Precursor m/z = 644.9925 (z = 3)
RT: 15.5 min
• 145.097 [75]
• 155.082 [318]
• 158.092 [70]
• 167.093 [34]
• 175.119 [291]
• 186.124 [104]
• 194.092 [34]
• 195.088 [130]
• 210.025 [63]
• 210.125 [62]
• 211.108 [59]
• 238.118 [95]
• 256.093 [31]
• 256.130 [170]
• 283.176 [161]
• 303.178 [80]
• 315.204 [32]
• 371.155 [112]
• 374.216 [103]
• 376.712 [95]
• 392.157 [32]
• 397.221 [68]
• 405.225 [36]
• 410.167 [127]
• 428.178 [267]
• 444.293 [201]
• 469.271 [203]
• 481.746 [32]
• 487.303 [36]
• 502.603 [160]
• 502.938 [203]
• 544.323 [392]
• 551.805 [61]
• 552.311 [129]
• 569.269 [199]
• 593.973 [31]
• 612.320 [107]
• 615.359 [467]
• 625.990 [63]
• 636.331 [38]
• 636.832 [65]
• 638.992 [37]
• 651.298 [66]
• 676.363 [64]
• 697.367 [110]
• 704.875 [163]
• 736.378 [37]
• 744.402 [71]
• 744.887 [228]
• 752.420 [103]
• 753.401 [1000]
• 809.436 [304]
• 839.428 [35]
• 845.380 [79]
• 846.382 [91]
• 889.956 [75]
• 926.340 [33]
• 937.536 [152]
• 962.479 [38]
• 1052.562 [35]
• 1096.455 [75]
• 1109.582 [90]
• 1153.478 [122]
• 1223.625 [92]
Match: GPTGDPGKNGDKGHAGLAGAR
Confidence: 99%
Chemical formula: C79H129N29O28 | Precursor error: -0.3 ppm | Matched intensity: 77% | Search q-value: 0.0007 | Neutral mass: 1931.956 Da | Order not fixed by the main ion series: G4-D5, G19-A20
Fragment ions:
m/z 753.40: y16++
m/z 615.36: y7
m/z 544.32: y6
m/z 155.08: b2
m/z 809.44: y9
m/z 175.12: y1
m/z 428.18: b5
m/z 744.89: y16-NH3++
m/z 469.27: y10++
m/z 569.27: PGKNGD internal
m/z 256.13: b3
m/z 704.88: y15++
m/z 283.18: PGK internal
m/z 937.54: y10
m/z 195.09: GH internal
m/z 410.17: b5-H2O
m/z 371.16: PTGD internal
m/z 612.32: y13++
m/z 186.12: GK internal
m/z 752.42: y8
m/z 374.22: y4
m/z 376.71: y8++
m/z 238.12: b3-H2O
m/z 1223.63: y13
m/z 1109.58: y12
m/z 303.18: y3
m/z 889.96: y19++
m/z 744.40: y16-H2O++
m/z 158.09: y1-NH3
m/z 397.22: PGKN internal
m/z 651.30: b14-NH3++
m/z 676.36: y14++
m/z 625.99: y20+++
m/z 638.99: p-H2O+++
m/z 405.23: y9++
m/z 487.30: y5
m/z 839.43: y18++
m/z 1052.56: y11
m/z 167.09: GH-CO internal

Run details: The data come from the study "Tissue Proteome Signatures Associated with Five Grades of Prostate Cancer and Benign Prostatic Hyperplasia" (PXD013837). The sample analysed here came from Homo sapiens. Conditions of this sample: material: prostate tissue; clinical group: benign prostatic hyperplasia. Proteins were subjected to digestion with trypsin. Fragmentation by HCD; spectra measured on Q Exactive.